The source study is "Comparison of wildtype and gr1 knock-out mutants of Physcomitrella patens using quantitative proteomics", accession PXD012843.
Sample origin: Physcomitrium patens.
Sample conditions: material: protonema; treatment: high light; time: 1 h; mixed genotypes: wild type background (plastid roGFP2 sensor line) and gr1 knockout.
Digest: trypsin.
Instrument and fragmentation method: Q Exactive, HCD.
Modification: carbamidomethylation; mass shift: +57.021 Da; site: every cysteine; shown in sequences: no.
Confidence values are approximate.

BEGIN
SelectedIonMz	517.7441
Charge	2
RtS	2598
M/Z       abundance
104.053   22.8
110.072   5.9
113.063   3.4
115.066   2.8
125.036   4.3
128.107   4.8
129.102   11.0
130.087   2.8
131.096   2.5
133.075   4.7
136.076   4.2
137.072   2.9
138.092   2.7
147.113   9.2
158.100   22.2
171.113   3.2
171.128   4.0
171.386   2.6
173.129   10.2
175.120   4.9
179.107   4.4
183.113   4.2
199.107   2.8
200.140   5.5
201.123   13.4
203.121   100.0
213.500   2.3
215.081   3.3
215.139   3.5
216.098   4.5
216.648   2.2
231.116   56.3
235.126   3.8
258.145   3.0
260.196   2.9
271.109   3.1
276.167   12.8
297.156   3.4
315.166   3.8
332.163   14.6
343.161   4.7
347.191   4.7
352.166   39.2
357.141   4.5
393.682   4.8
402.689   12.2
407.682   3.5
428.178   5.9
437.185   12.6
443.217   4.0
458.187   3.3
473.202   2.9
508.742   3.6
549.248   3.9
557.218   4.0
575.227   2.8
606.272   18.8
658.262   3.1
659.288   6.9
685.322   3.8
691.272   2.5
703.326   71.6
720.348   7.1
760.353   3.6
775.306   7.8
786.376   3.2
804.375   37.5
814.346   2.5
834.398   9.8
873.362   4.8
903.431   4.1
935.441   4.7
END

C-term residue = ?
Lysine, symbol K.

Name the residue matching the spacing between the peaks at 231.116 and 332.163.
Gap of 101.047 observed, consistent with residue mass 101.048 for threonine (T).

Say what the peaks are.
203.12 -> a2, 703.33 -> y7, 231.12 -> b2, 352.17 -> y7++, 804.38 -> y8, 104.05 -> Imm-M, 606.27 -> y6, 332.16 -> b3, 201.12 -> internal-VT, 402.69 -> y8++, 129.10 -> y1-H2O, 173.13 -> internal-VT-CO, 147.11 -> y1, 428.18 -> internal-PGSDA, 393.68 -> y8-H2O++, 343.16 -> y7-H2O++, 347.19 -> y3, 357.14 -> internal-PGSD, 183.11 -> internal-VT-H2O, 903.43 -> y9, 557.22 -> internal-PGSDAE, 443.22 -> y9-H2O++, 549.25 -> y5, 685.32 -> y7-H2O, 508.74 -> p-H2O++, 171.11 -> internal-TP-CO, 258.15 -> y2-H2O, 130.09 -> y1-NH3, 199.11 -> internal-TP

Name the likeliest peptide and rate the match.
MVTPGSDAEK 0.99

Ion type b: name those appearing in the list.
b2 and b3.

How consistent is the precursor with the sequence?
The calculated m/z comes out at 517.7448, for an error of -1.3 ppm.

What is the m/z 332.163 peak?
The peak at m/z 332.163 is b3: the first 3 residues (MVT), charge 1+.

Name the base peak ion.
The m/z 203.121 peak is a2, meaning the first 2 residues (MV), charge 1+, minus CO.